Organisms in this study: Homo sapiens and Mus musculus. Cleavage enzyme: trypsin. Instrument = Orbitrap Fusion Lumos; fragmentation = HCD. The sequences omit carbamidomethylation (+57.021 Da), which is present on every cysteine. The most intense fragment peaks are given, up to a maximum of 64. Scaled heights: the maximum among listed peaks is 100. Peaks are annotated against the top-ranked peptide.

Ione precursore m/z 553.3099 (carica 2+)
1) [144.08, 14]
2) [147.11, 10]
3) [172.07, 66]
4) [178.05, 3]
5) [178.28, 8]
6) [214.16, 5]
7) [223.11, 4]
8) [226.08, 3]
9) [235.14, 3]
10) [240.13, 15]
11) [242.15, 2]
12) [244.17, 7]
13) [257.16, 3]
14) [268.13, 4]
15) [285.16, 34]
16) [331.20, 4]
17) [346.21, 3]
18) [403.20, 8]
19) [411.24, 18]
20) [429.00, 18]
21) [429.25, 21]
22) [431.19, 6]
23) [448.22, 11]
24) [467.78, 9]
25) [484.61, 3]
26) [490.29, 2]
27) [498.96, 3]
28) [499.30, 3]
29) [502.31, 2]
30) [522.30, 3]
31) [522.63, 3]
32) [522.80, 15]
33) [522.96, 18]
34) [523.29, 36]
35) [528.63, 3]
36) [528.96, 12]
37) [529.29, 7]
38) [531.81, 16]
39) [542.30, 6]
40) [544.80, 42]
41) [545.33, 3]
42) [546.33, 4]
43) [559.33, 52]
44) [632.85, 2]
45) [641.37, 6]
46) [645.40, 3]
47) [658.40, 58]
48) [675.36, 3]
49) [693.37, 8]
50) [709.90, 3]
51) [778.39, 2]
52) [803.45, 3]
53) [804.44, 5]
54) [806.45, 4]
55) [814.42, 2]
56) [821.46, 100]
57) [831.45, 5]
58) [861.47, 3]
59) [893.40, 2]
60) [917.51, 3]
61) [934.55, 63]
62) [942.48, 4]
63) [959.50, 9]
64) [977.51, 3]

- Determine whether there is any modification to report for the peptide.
  Yes, the peptide is modified: carbamylation on the N-terminus.

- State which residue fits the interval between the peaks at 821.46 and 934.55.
  A gap of 113.09 fits leucine or isoleucine (L/I), residue mass 113.08.

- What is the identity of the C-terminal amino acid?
  Lysine, i.e. K.

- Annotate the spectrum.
  147.11 y1 +K; 346.21 y3 +AQ; 502.31 y4 +R; 559.33 y5 +G; 658.40 y6 +V; 821.46 y7 +Y; 411.24 y7^2+; 934.55 y8 +I; 467.78 y8^2+; 172.07 b1 +[+43.0058]-Q; 285.16 b2 +I; 448.22 b3 +Y; 831.45 b7; 959.50 b8 +Q; 542.30 y5-NH3; 641.37 y6-NH3; 804.44 y7-NH3; 917.51 y8-NH3; 268.13 b2-NH3; 431.19 b3-NH3; 814.42 b7-NH3; 942.48 b8-NH3; 144.08 a1; 257.16 a2; 803.45 a7; 544.80 parent-NH3^2+

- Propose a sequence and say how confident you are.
  [+43.0058]-QIYVGRAQK (0.85) / another sequence or form (0.15)

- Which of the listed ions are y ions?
  y1, y3, y4, y5, y6, y7 and y8.

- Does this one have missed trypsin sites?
  The chain stayed uncut after R6, which makes 1.